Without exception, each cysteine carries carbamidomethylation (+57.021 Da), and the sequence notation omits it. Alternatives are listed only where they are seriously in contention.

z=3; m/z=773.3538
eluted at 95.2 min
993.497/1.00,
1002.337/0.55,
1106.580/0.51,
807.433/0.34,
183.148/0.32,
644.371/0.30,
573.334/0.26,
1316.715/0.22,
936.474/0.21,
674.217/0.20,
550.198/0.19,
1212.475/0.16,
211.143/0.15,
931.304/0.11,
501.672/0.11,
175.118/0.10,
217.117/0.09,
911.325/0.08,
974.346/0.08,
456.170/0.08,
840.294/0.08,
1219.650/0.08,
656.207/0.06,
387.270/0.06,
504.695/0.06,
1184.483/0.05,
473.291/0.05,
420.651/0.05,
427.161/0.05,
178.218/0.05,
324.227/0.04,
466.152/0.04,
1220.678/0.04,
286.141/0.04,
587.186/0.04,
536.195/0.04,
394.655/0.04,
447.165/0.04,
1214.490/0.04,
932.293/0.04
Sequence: SDHSCSPCAPIIGEYAGEVLR
Assignment confidence: 99%
PTMs: only the fixed ones | Calculated mass: 2317.0467 Da | Precursor mass error: -3.1 ppm | Matched intensity: 85% | Protein match: Tetraspanin-13 (TSPAN13, O95857) | Protein positions: 147-167 | Protein's organism: Homo sapiens
Interpreted peaks: 175.118 -> y1, 387.270 -> y3, 573.334 -> y5, 644.371 -> y6, 807.433 -> y7, 936.474 -> y8, 993.497 -> y9, 1106.580 -> y10, 1316.715 -> y12, 587.186 -> b5, 674.217 -> b6, 931.304 -> b8, 466.152 -> b8 2+, 1002.337 -> b9, 501.672 -> b9 2+, 550.198 -> b10 2+, 1212.475 -> b11, 656.207 -> b6-H2O, 974.346 -> a9, 1184.483 -> a11, 183.148 -> PI-CO internal, 211.143 -> PI internal, 286.141 -> GEV internal, 324.227 -> PII internal

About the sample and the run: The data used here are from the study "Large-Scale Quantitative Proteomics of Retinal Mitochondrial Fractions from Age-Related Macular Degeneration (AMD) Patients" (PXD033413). Sample species: Homo sapiens. Conditions of this sample: material: retinal pigment epithelium, organelle-enriched fraction; clinical group: no AMD (Minnesota Grading System stage 1). Digestion protease: trypsin. Recorded on Orbitrap Fusion Lumos.